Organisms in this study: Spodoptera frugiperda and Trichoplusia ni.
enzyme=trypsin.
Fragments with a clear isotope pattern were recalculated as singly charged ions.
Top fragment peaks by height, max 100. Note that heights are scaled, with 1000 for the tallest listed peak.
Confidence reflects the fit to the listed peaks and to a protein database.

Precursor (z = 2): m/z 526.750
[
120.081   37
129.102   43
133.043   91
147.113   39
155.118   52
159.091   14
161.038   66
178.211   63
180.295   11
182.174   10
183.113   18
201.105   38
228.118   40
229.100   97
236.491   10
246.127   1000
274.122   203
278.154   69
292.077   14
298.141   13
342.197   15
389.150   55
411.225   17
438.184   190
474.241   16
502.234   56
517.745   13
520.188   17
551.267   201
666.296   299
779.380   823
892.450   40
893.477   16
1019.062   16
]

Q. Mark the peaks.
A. 147.113 [y1 +K], 278.154 [y2 +M], 438.184 [y3 +C[+57.0215]], 551.267 [y4 +I], 666.296 [y5 +D], 779.380 [y6 +I], 274.122 [b2 +C[+57.0215]I], 502.234 [b4 +ID], 129.102 [y1-H2O], 133.043 [a1], 246.127 [a2], 474.241 [a4], 517.745 [prec-H2O++], 292.077 [int. C[+57.0215]M], 389.150 [int. DIC[+57.0215]], 520.188 [int. DIC[+57.0215]M]

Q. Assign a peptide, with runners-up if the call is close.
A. {"C[+57.0215]IIDIC[+57.0215]MK": "99%"}

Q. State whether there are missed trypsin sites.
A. No missed sites.